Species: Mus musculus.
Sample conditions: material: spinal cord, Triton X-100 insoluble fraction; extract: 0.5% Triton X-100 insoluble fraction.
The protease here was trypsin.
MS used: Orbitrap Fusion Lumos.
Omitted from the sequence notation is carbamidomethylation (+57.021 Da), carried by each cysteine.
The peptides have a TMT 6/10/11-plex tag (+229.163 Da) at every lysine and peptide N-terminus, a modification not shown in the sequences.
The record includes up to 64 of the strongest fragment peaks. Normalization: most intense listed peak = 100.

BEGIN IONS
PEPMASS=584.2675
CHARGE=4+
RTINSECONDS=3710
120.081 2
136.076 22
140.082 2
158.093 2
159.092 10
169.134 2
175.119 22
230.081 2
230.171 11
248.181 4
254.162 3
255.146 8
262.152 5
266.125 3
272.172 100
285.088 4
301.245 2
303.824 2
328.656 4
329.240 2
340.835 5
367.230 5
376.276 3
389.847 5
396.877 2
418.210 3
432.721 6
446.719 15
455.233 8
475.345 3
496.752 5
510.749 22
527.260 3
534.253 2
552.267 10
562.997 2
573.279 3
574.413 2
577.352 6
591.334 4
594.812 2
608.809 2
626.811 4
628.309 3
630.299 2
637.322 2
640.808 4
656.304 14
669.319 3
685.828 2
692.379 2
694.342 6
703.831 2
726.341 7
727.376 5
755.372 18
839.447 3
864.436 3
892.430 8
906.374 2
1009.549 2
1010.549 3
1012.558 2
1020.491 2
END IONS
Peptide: HCEVHQM(+15.99)IGNYM(+15.99)WDPR
Estimated probability: 0.99
PTMs: oxidation on M7 and oxidation on M12 | Molecular formula: C97[13C]4H149N28[15N]O29S3 | Mass error: +2.8 ppm | Matched intensity: 72% | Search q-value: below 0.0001 | Protein match: Glycerophosphocholine cholinephosphodiesterase ENPP6 (Enpp6, Q8BGN3) | Protein's organism: Mus musculus | Measured neutral mass: 2333.041 Da | Order not fixed by the main ion series: Y11-M12, W13-D14
Assignments:
136.076 immonium Y
158.093 y1-NH3
159.092 immonium W
175.119 y1
230.171 intact tag
254.162 y2-H2O
255.146 y2-NH3
266.125 internal-HQ
272.172 y2
328.656 b3²⁺
340.835 b6³⁺
367.230 b1
389.847 b7³⁺
446.719 b5²⁺
510.749 b6²⁺
527.260 b2
573.279 y4
628.309 a3
640.808 b8²⁺
656.304 b3
669.319 b9²⁺
726.341 b10²⁺
727.376 a4
755.372 b4
864.436 a5
892.430 b5
1020.491 b6